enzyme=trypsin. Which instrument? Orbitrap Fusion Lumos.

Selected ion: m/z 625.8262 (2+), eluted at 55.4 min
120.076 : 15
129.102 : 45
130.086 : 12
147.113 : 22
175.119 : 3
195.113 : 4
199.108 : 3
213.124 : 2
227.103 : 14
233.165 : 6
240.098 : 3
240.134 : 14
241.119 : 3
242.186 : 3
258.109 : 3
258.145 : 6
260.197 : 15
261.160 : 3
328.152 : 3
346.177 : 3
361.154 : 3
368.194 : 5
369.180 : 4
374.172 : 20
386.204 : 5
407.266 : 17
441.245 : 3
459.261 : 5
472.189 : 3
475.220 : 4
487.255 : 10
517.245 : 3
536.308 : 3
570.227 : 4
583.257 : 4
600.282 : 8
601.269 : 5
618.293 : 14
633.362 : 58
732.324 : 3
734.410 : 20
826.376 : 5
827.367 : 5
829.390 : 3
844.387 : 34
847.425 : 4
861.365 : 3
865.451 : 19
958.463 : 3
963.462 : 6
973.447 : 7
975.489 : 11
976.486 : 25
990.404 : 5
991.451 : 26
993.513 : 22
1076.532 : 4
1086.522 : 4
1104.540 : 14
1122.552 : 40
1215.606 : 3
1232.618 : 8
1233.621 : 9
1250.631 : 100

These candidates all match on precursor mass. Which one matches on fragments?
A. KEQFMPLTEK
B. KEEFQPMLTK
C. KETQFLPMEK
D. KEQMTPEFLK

Selected: D, KEQMTPEFLK. Ion types: b and y; matched: 8 for A, 5 for B, 7 for C and 16 for D.

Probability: 0.99
Peak assignments: 129.102 is y1-18, 130.086 is y1-17, 147.113 is y1, 199.108 is int. TP, 227.103 is int. PE, 233.165 is int. FL-28, 240.098 is int. EQ-18, 240.134 is b2-18, 241.119 is b2-17, 242.186 is y2-18, 258.109 is int. EQ, 258.145 is b2, 260.197 is y2, 261.160 is int. FL, 328.152 is int. TPE, 361.154 is int. QMT, 368.194 is b3-18, 369.180 is b3-17, 374.172 is int. PEF, 386.204 is b3, 407.266 is y3, 475.220 is int. TPEF, 487.255 is int. PEFL, 517.245 is b4, 536.308 is y4, 600.282 is b5-18, 601.269 is b5-17, 618.293 is b5, 633.362 is y5, 734.410 is y6, 826.376 is b7-18, 827.367 is b7-17, 844.387 is b7, 865.451 is y7, 963.462 is a8, 973.447 is b8-18, 976.486 is y8-17, 991.451 is b8, 993.513 is y8, 1086.522 is b9-18, 1104.540 is b9, 1122.552 is y9